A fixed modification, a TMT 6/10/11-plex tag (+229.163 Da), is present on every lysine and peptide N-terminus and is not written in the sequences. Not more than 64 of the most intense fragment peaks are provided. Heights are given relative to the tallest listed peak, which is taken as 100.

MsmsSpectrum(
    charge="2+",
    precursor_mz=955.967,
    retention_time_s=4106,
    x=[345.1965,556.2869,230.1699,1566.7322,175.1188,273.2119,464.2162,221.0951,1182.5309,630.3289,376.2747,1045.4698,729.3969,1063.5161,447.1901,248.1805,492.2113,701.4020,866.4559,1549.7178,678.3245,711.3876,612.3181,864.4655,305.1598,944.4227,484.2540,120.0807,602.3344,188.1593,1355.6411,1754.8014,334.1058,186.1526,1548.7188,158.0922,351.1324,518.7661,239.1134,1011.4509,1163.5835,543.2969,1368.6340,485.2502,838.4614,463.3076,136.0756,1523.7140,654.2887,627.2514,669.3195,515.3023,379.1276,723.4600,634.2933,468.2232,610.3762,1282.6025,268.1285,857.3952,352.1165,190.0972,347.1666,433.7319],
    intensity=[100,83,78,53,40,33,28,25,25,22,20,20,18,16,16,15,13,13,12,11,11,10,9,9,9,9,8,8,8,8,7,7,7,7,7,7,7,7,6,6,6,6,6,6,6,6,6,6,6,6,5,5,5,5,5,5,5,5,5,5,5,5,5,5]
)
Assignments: 175.1188: y1; 485.2502: y3; 556.2869: y4; 857.3952: y6; 944.4227: y7; 1045.4698: y8; 1182.5309: y9; 1368.6340: y11; 1566.7322: y13; 345.1965: b1; 543.2969: b3; 630.3289: b4; 729.3969: b5; 866.4559: b6; 484.2540: b7²⁺; 1355.6411: b10; 678.3245: b10²⁺; 158.0922: y1-NH3; 305.1598: y2-NH3; 468.2232: y3-NH3; 654.2887: y5-NH3; 1548.7188: y13-H2O; 1549.7178: y13-NH3; 612.3181: b4-H2O; 711.3876: b5-H2O; 518.7661: b8-H2O²⁺; 669.3195: b10-H2O²⁺; 515.3023: a3; 602.3344: a4; 701.4020: a5; 838.4614: a6; 239.1134: int. HT; 120.0807: imm F; 136.0756: imm Y; 230.1699: tag ion
Best candidate: DPTSVHTSWDAYFR - 0.99
Molecular formula: C84[13C]4H124N21[15N]O26; Calculated mass: 1909.9162 Da; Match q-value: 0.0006; Source protein: 2-oxoglutarate dehydrogenase, mitochondrial (Ogdh1, A8JNU6); Residues the ladder does not order: P2-T3, W9-D10, Y12-F13

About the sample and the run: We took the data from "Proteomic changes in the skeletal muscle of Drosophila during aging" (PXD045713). Organism of origin: Drosophila melanogaster. Conditions of this sample: run type: fraction series; strain: w1118; material: thorax (skeletal muscle), male; mixed conditions: age 1 week and 8 weeks; fraction: 7. Peptides were generated by digestion with trypsin. Peptides were fragmented with HCD and the spectra were recorded on Orbitrap Fusion.